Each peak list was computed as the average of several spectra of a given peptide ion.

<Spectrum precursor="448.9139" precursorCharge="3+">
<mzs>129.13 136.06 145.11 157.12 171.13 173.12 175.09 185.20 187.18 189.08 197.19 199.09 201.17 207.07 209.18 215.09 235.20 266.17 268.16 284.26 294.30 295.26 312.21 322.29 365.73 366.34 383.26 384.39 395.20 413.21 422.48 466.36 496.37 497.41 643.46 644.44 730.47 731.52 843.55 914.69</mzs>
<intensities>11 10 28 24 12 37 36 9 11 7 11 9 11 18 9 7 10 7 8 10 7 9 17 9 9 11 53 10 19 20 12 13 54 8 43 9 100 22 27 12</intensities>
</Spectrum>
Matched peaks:
| m/z | ion |
|---|---|
| 175.09 | y1+ +R |
| 312.21 | y2+ +H |
| 383.26 | y3+ +A |
| 496.37 | y4+ +L |
| 643.46 | y5+ +F |
| 322.29 | y5++ |
| 730.47 | y6+ +S |
| 365.73 | y6++ |
| 843.55 | y7+ +L |
| 422.48 | y7++ |
| 914.69 | y8+ +A |
| 294.30 | y2-H2O+ |
| 295.26 | y2-NH3+ |
| 199.09 | b2-H2O+ |
| 413.21 | b4-H2O+ |
| 189.08 | a2+ |
| 384.39 | y3+ M+1 |
| 497.41 | y4+ M+1 |
| 644.44 | y5+ M+1 |
| 731.52 | y6+ M+1 |
Ranked matches: {"ESLTALSFLAHR": 0.99}
Formula: C60H97N17O18 | Backbone bonds with an ion: 8 of 11 | Order not fixed by the main ion series: E1-T4

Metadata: Sample species: Zea mays. Fragmentation used: HCD. Fragment tolerance: 0.5 m/z.